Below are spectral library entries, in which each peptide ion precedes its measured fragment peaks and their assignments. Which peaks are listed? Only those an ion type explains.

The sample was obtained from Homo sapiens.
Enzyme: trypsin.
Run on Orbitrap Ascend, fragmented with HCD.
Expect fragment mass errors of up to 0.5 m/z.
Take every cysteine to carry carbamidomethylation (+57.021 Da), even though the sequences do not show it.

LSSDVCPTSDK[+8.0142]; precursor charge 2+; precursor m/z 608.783
137.1	257	y1-H2O
155.1	195	y1
173.2	333	a2
183.1	130	b2-H2O
201.0	199	b2
357.2	157	y3
458.3	154	y4
555.3	999	y5
698.3	194	y6-NH3
715.3	829	y6
814.4	417	y7
929.5	319	y8
1016.5	793	y9
1017.4	156	y9 isotope
1103.4	576	y10
Confidence in the match: 99%

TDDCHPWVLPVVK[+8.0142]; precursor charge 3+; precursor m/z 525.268
137.1	252	y1-H2O
155.2	233	y1
189.1	170	a2
199.0	115	b2-H2O
217.1	279	b2
254.2	294	y2
450.3	586	y4
473.3	332	y8++
541.7	195	y9++
563.4	315	y5
611.3	109	b10++
621.9	232	y10++
662.6	248	y6
679.4	631	y11++
728.1	118	y12-H2O++
736.9	912	y12++
848.5	186	y7
945.7	999	y8
1124.5	153	b9
Confidence in the match: 99%

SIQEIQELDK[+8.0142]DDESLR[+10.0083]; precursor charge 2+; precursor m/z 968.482
173.1	344	a2
185.1	166	y1
201.1	165	b2
329.1	235	b3
385.1	269	y3
458.3	679	b4
514.3	387	y4
629.4	342	y5
739.7	338	y12++
744.4	258	y6
804.4	167	y13++
810.4	271	b7-H2O
868.5	459	y14++
880.5	562	y7
959.8	324	parent-H2O++
995.4	546	y8
1108.5	476	y9
1237.6	822	y10
1347.6	181	y11-H2O
1365.6	999	y11
1422.7	169	b12
1478.7	417	y12
1607.8	236	y13
Confidence in the match: 99%